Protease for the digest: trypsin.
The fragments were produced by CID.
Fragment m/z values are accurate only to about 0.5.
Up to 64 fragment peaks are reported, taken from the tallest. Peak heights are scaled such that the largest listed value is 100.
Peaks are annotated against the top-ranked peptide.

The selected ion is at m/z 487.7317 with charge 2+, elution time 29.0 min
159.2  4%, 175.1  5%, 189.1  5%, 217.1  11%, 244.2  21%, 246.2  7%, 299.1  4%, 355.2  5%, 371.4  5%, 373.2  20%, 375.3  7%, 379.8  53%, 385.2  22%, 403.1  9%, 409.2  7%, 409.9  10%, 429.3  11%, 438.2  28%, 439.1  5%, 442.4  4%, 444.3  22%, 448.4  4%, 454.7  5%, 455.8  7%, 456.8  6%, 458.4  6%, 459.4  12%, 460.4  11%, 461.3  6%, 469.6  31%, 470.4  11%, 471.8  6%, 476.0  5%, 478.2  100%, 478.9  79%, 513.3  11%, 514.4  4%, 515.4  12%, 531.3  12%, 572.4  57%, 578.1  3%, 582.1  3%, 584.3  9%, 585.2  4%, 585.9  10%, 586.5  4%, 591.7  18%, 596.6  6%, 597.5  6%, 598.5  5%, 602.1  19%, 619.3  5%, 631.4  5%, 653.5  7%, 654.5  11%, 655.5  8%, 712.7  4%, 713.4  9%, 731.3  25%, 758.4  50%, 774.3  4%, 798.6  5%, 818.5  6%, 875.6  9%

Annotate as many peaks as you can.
[(159.2, "Imm-W"), (189.1, "a(2)+"), (217.1, "b(2)+"), (244.2, "y(2)+"), (355.2, "y(3)-H2O+"), (373.2, "y(3)+"), (375.3, "a(3)+"), (379.8, "y(7)++"), (385.2, "b(3)-H2O+"), (403.1, "b(3)+"), (444.3, "y(4)+"), (478.9, "parent-H2O++"), (513.3, "b(5)-H2O+"), (514.4, "b(5)-H2O+ isotope"), (515.4, "y(5)+"), (531.3, "b(5)+"), (572.4, "y(6)+"), (584.3, "b(6)-H2O+"), (585.2, "b(6)-H2O+ isotope"), (713.4, "b(7)-H2O+"), (731.3, "b(7)+"), (758.4, "y(7)+")]

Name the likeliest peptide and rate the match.
DTWGAAEPK
Confidence in the match: very high, 99%

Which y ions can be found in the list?
y2, y3, y4, y5, y6 and y7.

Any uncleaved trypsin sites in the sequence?
Missed sites: 0.

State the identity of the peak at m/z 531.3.
The peak at m/z 531.3 is b(5)+: the first 5 residues (DTWGA), charge 1+.

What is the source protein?
Peptidoglycan recognition protein (CGI_10009905, K1RK66), residues 90 to 98; the same sequence is also encoded elsewhere (other genes: 3).